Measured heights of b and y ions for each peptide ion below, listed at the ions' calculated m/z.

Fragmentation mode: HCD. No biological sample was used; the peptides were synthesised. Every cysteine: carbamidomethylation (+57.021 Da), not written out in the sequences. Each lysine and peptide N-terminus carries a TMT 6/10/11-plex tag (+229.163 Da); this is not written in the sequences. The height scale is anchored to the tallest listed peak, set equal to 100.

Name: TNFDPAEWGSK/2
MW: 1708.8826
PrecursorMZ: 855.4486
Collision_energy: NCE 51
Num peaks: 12
331.218 100 b1
376.276 35 y1
445.261 83 b2
463.308 20 y2
520.329 31 y3
592.329 18 b3
690.343 7 y10²⁺
706.409 10 y4
707.356 64 b4
804.409 4 b5
835.451 2 y5
875.446 2 b6

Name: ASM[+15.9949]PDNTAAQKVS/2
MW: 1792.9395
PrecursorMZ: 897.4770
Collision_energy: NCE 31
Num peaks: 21
301.207 38 b1
388.239 24 b2
535.275 49 b3
562.376 18 y3
630.343 6 y10²⁺
690.435 14 y4
703.861 2 y11²⁺
747.354 32 b5
761.472 15 y5
795.422 58 b11²⁺
832.509 16 y6
844.956 100 b12²⁺
861.397 3 b6
933.557 9 y7
962.445 3 b7
1033.482 3 b8
1047.600 36 y8
1104.519 5 b9
1232.578 3 b10
1259.679 35 y10
1493.747 3 y12

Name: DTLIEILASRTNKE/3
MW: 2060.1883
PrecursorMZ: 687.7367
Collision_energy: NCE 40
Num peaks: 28
148.060 2 y1
345.197 48 b1
438.759 4 y5²⁺
446.245 39 b2
482.275 4 y6²⁺
505.318 14 y2
517.793 5 y7²⁺
559.329 71 b3
574.335 7 y8²⁺
619.361 19 y3
630.877 34 y9²⁺
671.401 10 b10²⁺
672.413 53 b4
695.399 14 y10²⁺
720.409 34 y4
751.941 14 y11²⁺
778.946 3 b12²⁺
801.456 100 b5
808.483 6 y12²⁺
859.006 18 y13²⁺
914.540 35 b6
963.542 5 y6
1027.624 8 b7
1034.579 7 y7
1098.661 4 b8
1147.663 7 y8
1260.747 5 y9
1389.790 5 y10

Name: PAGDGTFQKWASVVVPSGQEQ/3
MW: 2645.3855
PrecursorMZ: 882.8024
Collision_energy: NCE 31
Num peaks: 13
147.076 13 y1
276.119 4 y2
570.308 8 b4
645.284 63 y6
680.885 9 b9²⁺
744.352 8 y7
773.925 8 b10²⁺
809.443 14 b11²⁺
852.959 27 b12²⁺
902.493 50 b13²⁺
952.028 100 b14²⁺
1001.562 88 b15²⁺
1186.144 7 b19²⁺

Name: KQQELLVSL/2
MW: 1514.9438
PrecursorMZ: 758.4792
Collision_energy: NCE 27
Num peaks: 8
219.134 3 y2
318.202 1 y3
486.798 6 b4²⁺
543.340 17 b5²⁺
599.882 62 b6²⁺
649.416 100 b7²⁺
692.932 30 b8²⁺
1198.756 1 b6

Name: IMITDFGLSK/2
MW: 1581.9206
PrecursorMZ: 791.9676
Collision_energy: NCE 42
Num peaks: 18
343.254 100 b1
376.276 37 y1
463.308 41 y2
474.295 91 b2
576.392 10 y3
587.379 24 b3
633.413 21 y4
688.427 8 b4
780.482 28 y5
803.453 34 b5
895.509 7 y6
950.522 5 b6
996.556 11 y7
1007.543 9 b7
1109.640 4 y8
1120.627 3 b8
1207.659 1 b9
1240.681 5 y9